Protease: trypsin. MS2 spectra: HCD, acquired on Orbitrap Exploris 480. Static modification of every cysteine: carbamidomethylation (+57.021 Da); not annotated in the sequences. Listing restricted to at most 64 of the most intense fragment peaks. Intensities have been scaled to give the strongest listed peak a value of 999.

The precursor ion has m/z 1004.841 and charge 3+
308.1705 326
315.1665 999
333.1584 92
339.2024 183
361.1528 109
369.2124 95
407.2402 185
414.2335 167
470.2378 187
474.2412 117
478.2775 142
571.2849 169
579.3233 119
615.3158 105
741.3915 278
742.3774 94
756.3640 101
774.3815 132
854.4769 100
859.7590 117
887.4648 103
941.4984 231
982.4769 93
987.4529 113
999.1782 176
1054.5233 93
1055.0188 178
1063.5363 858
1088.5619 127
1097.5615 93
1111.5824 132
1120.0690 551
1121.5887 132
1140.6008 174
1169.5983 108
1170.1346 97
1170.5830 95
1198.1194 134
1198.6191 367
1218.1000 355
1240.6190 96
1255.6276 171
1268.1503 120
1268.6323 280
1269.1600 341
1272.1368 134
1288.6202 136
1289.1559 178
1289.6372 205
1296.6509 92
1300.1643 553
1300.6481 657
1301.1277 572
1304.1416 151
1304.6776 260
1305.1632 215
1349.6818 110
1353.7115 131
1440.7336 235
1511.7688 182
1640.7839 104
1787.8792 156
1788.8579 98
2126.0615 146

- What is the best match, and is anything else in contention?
  SNLVGM(+15.99)GVLPLQFEAGQDAQSLGLTGHEK 99%

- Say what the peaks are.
  470.24: y4
571.28: y5
741.39: y7
854.48: y8
941.50: y9
1140.60: y11
1255.63: y12
1440.73: y14
1511.77: y15
756.36: y15++
1640.78: y16
1787.88: y17
2126.06: y20
1063.54: y20++
1120.07: y21++
1169.60: y22++
1198.12: y23++
1300.16: y25++
1349.68: y26++
315.17: b3
414.23: b4
774.38: b8
887.46: b9
1054.52: y20-H2O++
1055.02: y20-NH3++
1268.15: y25-CH4SO++
999.18: precursor-NH3+++
339.20: PLQ internal
361.15: VGM(+15.99)G internal
615.32: PLQFE internal
1198.62: y23++ isotope
Likely also present: GIHVATPVFDGAQETEIHALLDEGQLPR (3+, m/z 1005.18): b3 308.17, b4 407.24, b5 478.28, b6 579.32